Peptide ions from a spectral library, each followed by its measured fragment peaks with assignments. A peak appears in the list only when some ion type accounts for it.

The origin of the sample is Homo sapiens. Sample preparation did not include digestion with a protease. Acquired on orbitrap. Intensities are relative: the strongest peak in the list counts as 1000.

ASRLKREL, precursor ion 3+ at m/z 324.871
{84.045, 53} imm. E-18
{84.081, 205} imm. K-17
{86.097, 831} imm. L/I
{102.055, 26} imm. E
{112.088, 67} imm. R-17
{131.082, 40} a2
{132.102, 69} y1
{159.077, 31} b2
{243.135, 34} y2-18
{315.177, 44} b3
{417.246, 69} y3
{442.277, 42} y7-18^2
{442.770, 115} y7-17^2
{485.320, 41} internal-SRLK
{545.346, 54} y4
{658.423, 46} y5
{712.463, 27} b6
{814.522, 67} y6
{901.559, 1000} y7
Confidence: very high